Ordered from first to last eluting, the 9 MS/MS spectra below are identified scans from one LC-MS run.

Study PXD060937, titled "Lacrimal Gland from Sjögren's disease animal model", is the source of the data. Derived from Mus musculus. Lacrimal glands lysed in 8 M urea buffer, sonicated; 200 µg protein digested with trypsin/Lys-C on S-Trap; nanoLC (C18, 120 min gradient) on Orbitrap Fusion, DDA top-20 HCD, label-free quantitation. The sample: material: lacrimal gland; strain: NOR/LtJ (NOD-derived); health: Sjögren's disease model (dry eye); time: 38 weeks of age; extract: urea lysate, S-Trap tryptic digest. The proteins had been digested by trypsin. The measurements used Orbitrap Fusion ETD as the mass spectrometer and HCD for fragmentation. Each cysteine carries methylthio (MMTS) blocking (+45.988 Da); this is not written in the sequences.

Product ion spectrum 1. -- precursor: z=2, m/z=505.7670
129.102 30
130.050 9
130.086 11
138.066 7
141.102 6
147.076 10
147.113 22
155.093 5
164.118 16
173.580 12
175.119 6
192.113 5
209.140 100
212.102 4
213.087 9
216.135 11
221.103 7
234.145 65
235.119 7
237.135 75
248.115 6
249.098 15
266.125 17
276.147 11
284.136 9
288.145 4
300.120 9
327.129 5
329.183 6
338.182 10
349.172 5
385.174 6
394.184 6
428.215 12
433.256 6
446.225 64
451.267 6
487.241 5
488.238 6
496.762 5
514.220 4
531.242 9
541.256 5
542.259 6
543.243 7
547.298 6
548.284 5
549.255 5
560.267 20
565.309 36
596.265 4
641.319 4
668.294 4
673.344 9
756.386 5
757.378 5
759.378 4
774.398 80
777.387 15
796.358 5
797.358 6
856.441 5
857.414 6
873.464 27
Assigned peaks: {"147.113": "y_1", "234.145": "y_2", "349.172": "y_3", "446.225": "y_4", "560.267": "y_5", "774.398": "y_7", "873.464": "y_8", "237.135": "b_2", "338.182": "b_3", "451.267": "b_4", "565.309": "b_5", "777.387": "b_7", "129.102": "y_1-H2O", "130.086": "y_1-NH3", "216.135": "y_2-H2O", "428.215": "y_4-H2O", "542.259": "y_5-H2O", "543.243": "y_5-NH3", "756.386": "y_7-H2O", "757.378": "y_7-NH3", "856.441": "y_8-NH3", "433.256": "b_4-H2O", "547.298": "b_5-H2O", "548.284": "b_5-NH3", "759.378": "b_7-H2O", "209.140": "a_2", "496.762": "p-H2O^2", "212.102": "internal NP", "213.087": "internal PD", "300.120": "internal PDS", "327.129": "internal NPD", "329.183": "internal TLN"}
Likeliest peptide: HVTLNPDSK
How sure: high
Chemical formula: C43H71N13O15 | Mass error: +0.2 ppm | Matched intensity: 74% | Measured neutral mass: 1009.519 Da | Order not fixed by the main ion series: none

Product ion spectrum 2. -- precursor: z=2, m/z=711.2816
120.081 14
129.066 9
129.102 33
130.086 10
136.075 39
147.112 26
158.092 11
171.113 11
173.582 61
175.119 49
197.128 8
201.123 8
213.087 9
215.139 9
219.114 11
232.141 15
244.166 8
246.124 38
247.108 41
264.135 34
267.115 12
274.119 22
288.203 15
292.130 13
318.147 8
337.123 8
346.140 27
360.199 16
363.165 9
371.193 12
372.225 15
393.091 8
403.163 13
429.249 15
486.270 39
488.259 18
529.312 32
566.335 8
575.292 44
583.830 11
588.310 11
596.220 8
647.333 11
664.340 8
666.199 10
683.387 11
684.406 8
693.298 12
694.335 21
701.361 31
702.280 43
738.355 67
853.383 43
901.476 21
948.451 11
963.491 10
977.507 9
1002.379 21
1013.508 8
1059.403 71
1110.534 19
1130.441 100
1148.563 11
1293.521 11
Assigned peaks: {"175.119": "y_1", "232.141": "y_2", "360.199": "y_3", "488.259": "y_4", "575.292": "y_5", "738.355": "y_6", "853.383": "y_7", "1002.379": "y_8", "1059.403": "y_9", "1130.441": "y_10", "292.130": "b_2", "363.165": "b_3", "158.092": "y_1-NH3", "274.119": "b_2-H2O", "346.140": "b_3-NH3", "403.163": "b_4-NH3", "666.199": "b_6-H2O", "264.135": "a_2", "702.280": "p-H2O^2", "129.066": "internal AG", "393.091": "internal AGCD", "136.075": "imm(Y)"}
Likeliest peptide: QYAGCDYSQQGR
How sure: high
Chemical formula: C57H84N18O21S2 | Mass error: -0.9 ppm | Matched intensity: 50% | Measured neutral mass: 1420.549 Da | Order not fixed by the main ion series: Q1-Y2

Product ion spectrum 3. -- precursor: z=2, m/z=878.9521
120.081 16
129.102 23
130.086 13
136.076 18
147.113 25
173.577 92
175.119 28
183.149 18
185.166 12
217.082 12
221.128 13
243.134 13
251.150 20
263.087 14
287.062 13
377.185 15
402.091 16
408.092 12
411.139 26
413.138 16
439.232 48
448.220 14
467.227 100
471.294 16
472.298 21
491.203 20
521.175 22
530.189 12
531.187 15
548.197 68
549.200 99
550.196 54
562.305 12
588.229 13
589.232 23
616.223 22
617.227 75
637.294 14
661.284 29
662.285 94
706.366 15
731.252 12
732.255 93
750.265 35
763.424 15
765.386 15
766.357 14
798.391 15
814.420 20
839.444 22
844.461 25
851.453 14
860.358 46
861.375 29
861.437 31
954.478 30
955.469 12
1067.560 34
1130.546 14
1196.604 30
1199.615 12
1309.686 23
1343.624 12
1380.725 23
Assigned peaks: {"175.119": "y_1", "839.444": "y_7", "954.478": "y_8", "1067.560": "y_9", "1196.604": "y_10", "1309.686": "y_11", "1380.725": "y_12", "377.185": "b_3", "448.220": "b_4", "221.128": "a_2", "120.081": "imm(F)"}
Likeliest peptide: TFQALEIDLQAQHSR
How sure: fairly high
Chemical formula: C76H121N23O25 | Mass error: -0.4 ppm | Matched intensity: 14% | Measured neutral mass: 1755.890 Da | Order not fixed by the main ion series: T1-Q3, L9-S14

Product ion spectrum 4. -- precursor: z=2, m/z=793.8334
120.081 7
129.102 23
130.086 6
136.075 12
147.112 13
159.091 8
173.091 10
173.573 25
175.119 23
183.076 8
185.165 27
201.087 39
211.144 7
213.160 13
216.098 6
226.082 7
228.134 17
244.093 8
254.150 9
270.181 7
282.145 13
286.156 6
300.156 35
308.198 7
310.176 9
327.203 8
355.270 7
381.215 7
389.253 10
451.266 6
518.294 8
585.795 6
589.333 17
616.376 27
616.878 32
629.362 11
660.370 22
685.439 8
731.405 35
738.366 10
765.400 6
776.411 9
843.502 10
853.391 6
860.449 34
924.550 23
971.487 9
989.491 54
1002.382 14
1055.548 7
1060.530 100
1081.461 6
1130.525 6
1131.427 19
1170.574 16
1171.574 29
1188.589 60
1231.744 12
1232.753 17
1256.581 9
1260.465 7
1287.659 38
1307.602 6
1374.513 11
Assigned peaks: {"147.112": "y_1", "310.176": "y_2", "738.366": "y_5", "853.391": "y_6", "1002.382": "y_7", "1131.427": "y_8", "1260.465": "y_9", "1374.513": "y_10", "213.160": "b_2", "327.203": "b_3", "129.102": "y_1-H2O", "130.086": "y_1-NH3", "185.165": "a_2", "136.075": "imm(Y)", "159.091": "imm(W)"}
Likeliest peptide: VLNEECDQNWYK
How sure: high
Chemical formula: C68H99N17O23S2 | Mass error: -1.2 ppm | Matched intensity: 17% | Measured neutral mass: 1585.652 Da | Order not fixed by the main ion series: V1-L2, Q8-W10
Likely co-fragmented peptide: EAVVQAEEAAAEITR/2 at m/z 793.90, with y_1 175.119, b_2 201.087, b_3 300.156, y_3 389.253, y_4 518.294, y_5 589.333, y_6 660.370, y_7 731.405, y_8 860.449, y_9 989.491, y_10 1060.530, y_11 1188.589, y_12 1287.659

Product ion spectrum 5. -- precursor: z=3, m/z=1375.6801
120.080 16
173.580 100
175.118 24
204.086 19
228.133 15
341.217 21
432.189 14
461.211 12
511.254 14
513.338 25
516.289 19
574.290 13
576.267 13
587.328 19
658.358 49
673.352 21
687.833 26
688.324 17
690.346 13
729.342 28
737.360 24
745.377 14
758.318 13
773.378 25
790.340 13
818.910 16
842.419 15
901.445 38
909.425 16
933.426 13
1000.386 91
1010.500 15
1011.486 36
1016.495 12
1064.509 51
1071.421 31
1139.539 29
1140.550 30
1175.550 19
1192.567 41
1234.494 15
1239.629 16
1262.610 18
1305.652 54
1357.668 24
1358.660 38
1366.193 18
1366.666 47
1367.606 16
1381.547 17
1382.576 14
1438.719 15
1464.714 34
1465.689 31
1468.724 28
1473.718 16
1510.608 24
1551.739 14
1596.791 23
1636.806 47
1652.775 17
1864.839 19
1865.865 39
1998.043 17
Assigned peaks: {"175.118": "y_1", "516.289": "y_4", "587.328": "y_5", "658.358": "y_6", "773.378": "y_7", "901.445": "y_8", "1064.509": "y_9", "1192.567": "y_10", "1305.652": "y_11", "1468.724": "y_12", "1636.806": "y_14", "818.910": "y_14^2", "228.133": "b_2", "745.377": "b_6", "687.833": "b_12^2", "1473.718": "b_13", "737.360": "b_13^2", "1175.550": "y_10-NH3", "120.080": "imm(F)"}
Likeliest peptide: QVQEFLKDGDDVVIIGLFQGDGDPAYLQYQDAANNLR
How sure: fairly high
Chemical formula: C183H278N48O61 | Mass error: +1.4 ppm | Matched intensity: 33% | Measured neutral mass: 4124.018 Da | Order not fixed by the main ion series: Q1-V2, Q3-L6, K7-V12, I14-D23, P24-A25, N34-L36

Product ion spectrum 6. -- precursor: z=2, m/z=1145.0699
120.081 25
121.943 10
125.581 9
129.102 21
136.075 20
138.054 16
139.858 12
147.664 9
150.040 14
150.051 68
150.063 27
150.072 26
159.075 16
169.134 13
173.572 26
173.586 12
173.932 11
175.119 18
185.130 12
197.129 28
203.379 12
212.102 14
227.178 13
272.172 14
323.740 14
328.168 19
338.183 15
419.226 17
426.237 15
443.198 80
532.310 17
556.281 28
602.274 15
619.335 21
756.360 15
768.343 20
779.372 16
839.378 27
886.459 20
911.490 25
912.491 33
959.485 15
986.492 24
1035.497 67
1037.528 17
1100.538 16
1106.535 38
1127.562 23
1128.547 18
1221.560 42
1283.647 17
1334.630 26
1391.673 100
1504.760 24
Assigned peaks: {"419.226": "y_4", "532.310": "y_5", "619.335": "y_6", "768.343": "y_7", "839.378": "y_8", "1035.497": "y_10", "1106.535": "y_11", "1221.560": "y_12", "1334.630": "y_13", "1391.673": "y_14", "1504.760": "y_15", "159.075": "b_2", "426.237": "b_5", "129.102": "y_1-H2O", "602.274": "y_12-H2O^2", "212.102": "b_3-H2O", "328.168": "internal PVM", "443.198": "internal PVMD", "556.281": "internal PVMDL"}
Likeliest peptide: SAAPVMDLLGLDAPVACSIANSK
How sure: high
Chemical formula: C97H165N25O32S3 | Mass error: +1.7 ppm | Matched intensity: 48% | Measured neutral mass: 2288.125 Da | Order not fixed by the main ion series: S1-A2, A3-V5, M6-L8, P14-V15, A20-K23

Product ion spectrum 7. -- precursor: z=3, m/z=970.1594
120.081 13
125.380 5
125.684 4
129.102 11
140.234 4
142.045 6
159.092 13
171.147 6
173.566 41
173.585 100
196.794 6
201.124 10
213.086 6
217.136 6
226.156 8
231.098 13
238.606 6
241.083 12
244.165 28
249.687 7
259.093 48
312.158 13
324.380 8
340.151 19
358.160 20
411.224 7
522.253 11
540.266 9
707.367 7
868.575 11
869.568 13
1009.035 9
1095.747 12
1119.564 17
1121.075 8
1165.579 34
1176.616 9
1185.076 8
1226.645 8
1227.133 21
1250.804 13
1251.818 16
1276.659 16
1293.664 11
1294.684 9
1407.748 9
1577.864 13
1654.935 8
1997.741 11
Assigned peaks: {"244.165": "y_2", "1165.579": "y_10", "1293.664": "y_11", "1119.564": "y_19^2", "1226.645": "y_21^2", "259.093": "b_2", "358.160": "b_3", "129.102": "y_1-H2O", "226.156": "y_2-H2O", "1276.659": "y_11-NH3", "241.083": "b_2-H2O", "340.151": "b_3-H2O", "540.266": "b_5-H2O", "231.098": "a_2", "159.092": "imm(W)"}
Likeliest peptide: EEVVTIDTWMQGLLKPTCLYGQLPK
How sure: fairly high
Chemical formula: C131H210N30O38S3 | Mass error: -0.7 ppm | Matched intensity: 38% | Measured neutral mass: 2907.456 Da | Order not fixed by the main ion series: T5-I6, D7-L14, P16-L23, P24-K25

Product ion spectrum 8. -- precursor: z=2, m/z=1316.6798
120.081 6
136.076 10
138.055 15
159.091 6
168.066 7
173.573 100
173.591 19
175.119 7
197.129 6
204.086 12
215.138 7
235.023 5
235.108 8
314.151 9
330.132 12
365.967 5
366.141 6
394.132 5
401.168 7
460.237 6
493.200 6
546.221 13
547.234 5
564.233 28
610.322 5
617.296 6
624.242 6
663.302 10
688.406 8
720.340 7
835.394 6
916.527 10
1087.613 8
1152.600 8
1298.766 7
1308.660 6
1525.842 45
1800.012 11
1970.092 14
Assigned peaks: {"688.406": "y_6", "916.527": "y_8", "1525.842": "y_15", "1970.092": "y_19", "235.108": "b_2", "564.233": "b_5", "663.302": "b_6", "546.221": "b_5-H2O", "330.132": "internal VDD", "401.168": "internal AVDD", "120.081": "imm(F)", "136.076": "imm(Y)"}
Likeliest peptide: YAVDDVPFSIPAAAEVADLSNIINK
How sure: fairly high
Chemical formula: C119H186N28O39 | Mass error: +0.7 ppm | Matched intensity: 37% | Measured neutral mass: 2631.345 Da | Order not fixed by the main ion series: Y1-A2, V3-D5, P7-I10, P11-A17, D18-L19, S20-K25

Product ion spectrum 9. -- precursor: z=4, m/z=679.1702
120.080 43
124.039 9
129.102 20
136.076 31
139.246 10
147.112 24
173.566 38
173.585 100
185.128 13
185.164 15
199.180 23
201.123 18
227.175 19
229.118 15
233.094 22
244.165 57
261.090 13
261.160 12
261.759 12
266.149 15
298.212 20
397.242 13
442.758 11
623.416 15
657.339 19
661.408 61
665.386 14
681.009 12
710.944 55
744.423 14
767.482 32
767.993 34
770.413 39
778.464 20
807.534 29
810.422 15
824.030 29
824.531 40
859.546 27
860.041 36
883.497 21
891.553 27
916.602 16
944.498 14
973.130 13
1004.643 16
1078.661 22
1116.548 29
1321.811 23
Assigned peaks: {"147.112": "y_1", "244.165": "y_2", "665.386": "y_6", "778.464": "y_7", "891.553": "y_8", "1004.643": "y_9", "1321.811": "y_12", "661.408": "y_12^2", "710.944": "y_13^2", "767.482": "y_14^2", "824.030": "y_15^2", "859.546": "y_16^2", "261.090": "b_2", "770.413": "b_7", "883.497": "b_8", "129.102": "y_1-H2O", "233.094": "a_2", "185.128": "internal LA", "199.180": "internal LL-CO", "227.175": "internal LL", "261.160": "internal FL", "298.212": "internal LLA", "397.242": "internal PSVL", "623.416": "internal PSVLLL", "120.080": "imm(F)", "824.531": "y_15^2 isotope", "860.041": "y_16^2 isotope"}
Likeliest peptide: MEPSVLLLLALLVGFLLLLARGHPK
How sure: high
Chemical formula: C130H221N31O29S | Mass error: +0.9 ppm | Matched intensity: 60% | Measured neutral mass: 2712.652 Da | Order not fixed by the main ion series: M1-E2, P3-L7, G14-L16, A20-H23